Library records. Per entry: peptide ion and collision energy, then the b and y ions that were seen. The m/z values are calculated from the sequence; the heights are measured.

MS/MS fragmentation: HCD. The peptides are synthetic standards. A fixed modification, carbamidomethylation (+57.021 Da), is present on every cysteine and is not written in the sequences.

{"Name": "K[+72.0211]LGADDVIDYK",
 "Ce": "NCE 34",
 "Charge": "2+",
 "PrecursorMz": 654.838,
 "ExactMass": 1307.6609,
 "peaks": [[995.468,100,"y(9)"],[310.176,54,"y(2)"],[147.113,36,"y(1)"],[425.203,33,"y(3)"],[1108.552,33,"y(10)"],[538.287,23,"y(4)"],[371.229,17,"b(3)"],[314.207,16,"b(2)"],[752.383,12,"y(6)"],[867.409,11,"y(7)"],[637.356,8,"y(5)"],[938.447,8,"y(8)"],[771.388,5,"b(7)"],[672.320,3,"b(6)"],[999.499,3,"b(9)"]]}

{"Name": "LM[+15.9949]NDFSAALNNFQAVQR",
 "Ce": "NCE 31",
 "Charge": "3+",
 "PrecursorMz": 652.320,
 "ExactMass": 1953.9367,
 "peaks": [[175.119,100,"y(1)"],[473.283,70,"y(4)"],[601.342,67,"y(5)"],[976.496,42,"y(8)"],[490.197,42,"b(4)"],[862.453,38,"y(7)"],[748.410,35,"y(6)"],[303.178,34,"y(2)"],[402.246,23,"y(3)"],[795.334,20,"b(7)"],[261.127,17,"b(2)"],[375.170,9,"b(3)"],[866.371,8,"b(8)"],[301.174,6,"y(5)++"],[374.709,6,"y(6)++"],[1089.580,4,"y(9)"],[1093.498,3,"b(10)"],[637.265,3,"b(5)"],[979.455,3,"b(9)"],[724.297,2,"b(6)"],[580.812,2,"y(10)++"],[790.894,1,"y(14)++"]]}

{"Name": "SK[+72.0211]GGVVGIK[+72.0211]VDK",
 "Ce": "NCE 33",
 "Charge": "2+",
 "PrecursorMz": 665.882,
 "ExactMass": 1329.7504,
 "peaks": [[1043.609,100,"y(10)"],[731.430,41,"y(6)"],[830.498,40,"y(7)"],[288.155,34,"b(2)"],[561.324,27,"y(4)"],[986.588,16,"y(9)"],[345.177,15,"b(3)"],[361.208,10,"y(3)"],[262.140,9,"y(2)"],[402.198,9,"b(4)"],[929.567,7,"y(8)"],[501.267,6,"b(5)"],[147.113,6,"y(1)"],[674.408,5,"y(5)"],[622.366,2,"y(11)++"],[600.335,1,"b(6)"],[770.441,1,"b(8)"],[465.287,1,"y(8)++"],[970.557,1,"b(9)"],[329.182,1,"b(7)++"]]}

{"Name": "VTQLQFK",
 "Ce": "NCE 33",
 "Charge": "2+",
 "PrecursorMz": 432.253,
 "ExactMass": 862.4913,
 "peaks": [[764.430,100,"y(6)"],[294.181,81,"y(2)"],[535.324,80,"y(4)"],[147.113,61,"y(1)"],[663.382,53,"y(5)"],[422.240,39,"y(3)"],[201.123,35,"b(2)"],[329.182,4,"b(3)"]]}

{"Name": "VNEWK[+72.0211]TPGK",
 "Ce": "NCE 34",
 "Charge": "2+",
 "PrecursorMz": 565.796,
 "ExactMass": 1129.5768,
 "peaks": [[301.187,100,"y(3)"],[402.235,43,"y(4)"],[602.351,40,"y(5)"],[214.119,39,"b(2)"],[788.430,36,"y(6)"],[917.473,29,"y(7)"],[1031.516,21,"y(8)"],[343.161,18,"b(3)"],[204.134,16,"y(2)"],[147.113,11,"y(1)"],[927.457,5,"b(7)"],[394.719,3,"y(6)++"],[529.241,3,"b(4)"],[464.232,2,"b(7)++"],[301.679,1,"y(5)++"]]}

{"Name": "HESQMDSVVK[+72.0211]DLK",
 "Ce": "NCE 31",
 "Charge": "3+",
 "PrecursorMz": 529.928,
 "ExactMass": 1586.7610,
 "peaks": [[674.408,100,"y(5)"],[482.199,71,"b(4)"],[575.340,57,"y(4)"],[147.113,51,"y(1)"],[860.509,50,"y(7)"],[267.109,25,"b(2)"],[260.197,23,"y(2)"],[613.240,21,"b(5)"],[975.536,20,"y(8)"],[728.267,19,"b(6)"],[815.299,18,"b(7)"],[375.224,17,"y(3)"],[773.477,16,"y(6)"],[337.708,14,"y(5)++"],[408.153,13,"b(7)++"],[354.141,10,"b(3)"],[914.367,7,"b(8)"],[241.603,6,"b(4)++"],[387.242,4,"y(6)++"],[364.637,4,"b(6)++"],[288.174,3,"y(4)++"],[307.124,3,"b(5)++"],[1013.436,3,"b(9)"],[488.271,1,"y(8)++"],[134.058,1,"b(2)++"],[1106.576,1,"y(9)"],[721.335,1,"b(12)++"],[457.687,1,"b(8)++"]]}

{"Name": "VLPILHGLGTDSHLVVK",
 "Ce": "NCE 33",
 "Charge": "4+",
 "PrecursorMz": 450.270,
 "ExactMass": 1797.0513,
 "peaks": [[147.113,100,"y(1)"],[673.440,98,"b(6)"],[213.160,52,"b(2)"],[341.716,36,"y(6)++"],[246.181,36,"y(2)"],[955.521,31,"y(9)"],[631.846,24,"y(12)++"],[563.317,18,"y(11)++"],[682.425,17,"y(6)"],[421.567,17,"y(12)+++"],[458.334,16,"y(4)"],[518.300,16,"b(15)+++"],[529.307,16,"y(15)+++"],[345.250,14,"y(3)"],[1125.626,11,"y(11)"],[797.452,11,"y(7)"],[670.870,10,"b(13)++"],[478.264,9,"y(9)++"],[310.213,8,"b(3)"]]}

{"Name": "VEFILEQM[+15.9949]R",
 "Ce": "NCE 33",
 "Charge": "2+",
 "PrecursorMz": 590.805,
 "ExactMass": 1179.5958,
 "peaks": [[229.118,100,"b(2)"],[692.340,78,"y(5)"],[952.492,43,"y(7)"],[175.119,43,"y(1)"],[579.255,40,"y(4)"],[805.424,34,"y(6)"],[376.187,32,"b(3)"],[450.213,18,"y(3)"],[1081.535,8,"y(8)"],[489.271,5,"b(4)"],[322.154,4,"y(2)"]]}

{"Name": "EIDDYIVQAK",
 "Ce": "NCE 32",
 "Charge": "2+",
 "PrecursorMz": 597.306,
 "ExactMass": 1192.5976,
 "peaks": [[147.113,100,"y(1)"],[445.277,45,"y(4)"],[951.478,43,"y(8)"],[558.361,20,"y(5)"],[346.208,17,"y(3)"],[243.134,17,"b(2)"],[218.150,16,"y(2)"],[836.451,10,"y(7)"],[721.424,9,"y(6)"],[473.188,5,"b(4)"],[476.243,2,"y(8)++"],[1064.562,1,"y(9)"],[1047.499,1,"b(9)"],[636.251,1,"b(5)"],[532.785,1,"y(9)++"]]}

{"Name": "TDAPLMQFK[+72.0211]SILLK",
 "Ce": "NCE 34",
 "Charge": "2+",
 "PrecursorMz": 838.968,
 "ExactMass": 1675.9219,
 "peaks": [[217.082,100,"b(2)"],[1179.681,63,"y(9)"],[920.582,56,"y(7)"],[1048.640,49,"y(8)"],[147.113,44,"y(1)"],[260.197,40,"y(2)"],[573.397,37,"y(5)"],[373.281,36,"y(3)"],[773.513,34,"y(6)"],[288.119,33,"b(3)"],[695.412,26,"y(11)++"],[1292.765,23,"y(10)"],[1389.817,20,"y(11)"],[385.172,19,"b(4)"],[498.256,17,"b(5)"],[590.344,9,"y(9)++"],[757.355,8,"b(7)"]]}

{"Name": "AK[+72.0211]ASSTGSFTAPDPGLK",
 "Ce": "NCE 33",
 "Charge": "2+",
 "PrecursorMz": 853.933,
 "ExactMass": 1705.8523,
 "peaks": [[414.271,100,"y(4)"],[1435.706,64,"y(15)"],[626.351,32,"y(6)"],[343.198,29,"b(3)"],[1364.669,21,"y(14)"],[272.160,20,"b(2)"],[1089.557,17,"y(11)"],[1190.605,14,"y(12)"],[1277.637,11,"y(13)"],[697.388,10,"y(7)"],[260.197,10,"y(2)"],[798.436,9,"y(8)"],[945.504,9,"y(9)"],[147.113,8,"y(1)"],[541.262,8,"b(11)++"],[1032.536,7,"y(10)"]]}

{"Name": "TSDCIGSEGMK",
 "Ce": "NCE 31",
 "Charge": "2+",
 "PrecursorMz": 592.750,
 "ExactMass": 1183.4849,
 "peaks": [[147.113,100,"y(1)"],[608.271,47,"y(6)"],[189.087,24,"b(2)"],[464.217,15,"y(4)"],[278.153,14,"y(2)"],[881.386,14,"y(8)"],[721.355,13,"y(7)"],[996.412,9,"y(9)"],[304.114,7,"b(3)"],[1083.445,7,"y(10)"],[441.196,2,"y(8)++"],[464.145,1,"b(4)"]]}